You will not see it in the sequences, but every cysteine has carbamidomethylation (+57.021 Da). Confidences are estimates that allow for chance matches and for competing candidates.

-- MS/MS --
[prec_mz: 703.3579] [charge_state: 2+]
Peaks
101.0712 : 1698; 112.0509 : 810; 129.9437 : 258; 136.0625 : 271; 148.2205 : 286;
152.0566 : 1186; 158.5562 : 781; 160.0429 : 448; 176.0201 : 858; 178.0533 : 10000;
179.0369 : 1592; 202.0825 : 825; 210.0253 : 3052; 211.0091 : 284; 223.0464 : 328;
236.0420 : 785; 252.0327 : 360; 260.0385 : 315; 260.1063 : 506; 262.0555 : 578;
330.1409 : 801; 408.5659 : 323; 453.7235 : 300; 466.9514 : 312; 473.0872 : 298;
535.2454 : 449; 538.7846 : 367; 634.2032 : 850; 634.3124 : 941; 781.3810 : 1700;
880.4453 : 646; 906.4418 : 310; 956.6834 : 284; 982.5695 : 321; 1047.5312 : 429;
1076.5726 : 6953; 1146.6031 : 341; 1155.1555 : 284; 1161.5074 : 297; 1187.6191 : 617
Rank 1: SNQPVVFVDSTGR [very strong]
Elemental formula: C60H96N18O21
Theoretical neutral mass: 1404.6997 Da
Error: +1.1 ppm
Matched intensity: 36%
Cleavages seen: 6 of 12
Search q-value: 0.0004
Taxon: Escherichia coli
Order not shown by the fragments: S1-N2, P4-V5, D9-R13
Marked peaks: 101.0712 is Imm-Q, 202.0825 is b2, 330.1409 is b3, 535.2454 is y5, 538.7846 is y10^2, 634.3124 is y6, 781.3810 is y7, 880.4453 is y8, 1076.5726 is y10, 1187.6191 is y11-NH3

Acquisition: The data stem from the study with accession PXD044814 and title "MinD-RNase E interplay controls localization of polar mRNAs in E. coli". Species sampled: Escherichia coli. Sample details: strain: chi1488 (minicell-producing); material: minicells (cell poles); extract: anti-GFP pull-down of MS2-GFP-bound RNA, on-bead tryptic digest. Proteins were cut into peptides with trypsin. Mass spectrometer used: Q Exactive Plus. Fragment m/z values are singly charged equivalents where a charge could be assigned, and as recorded otherwise.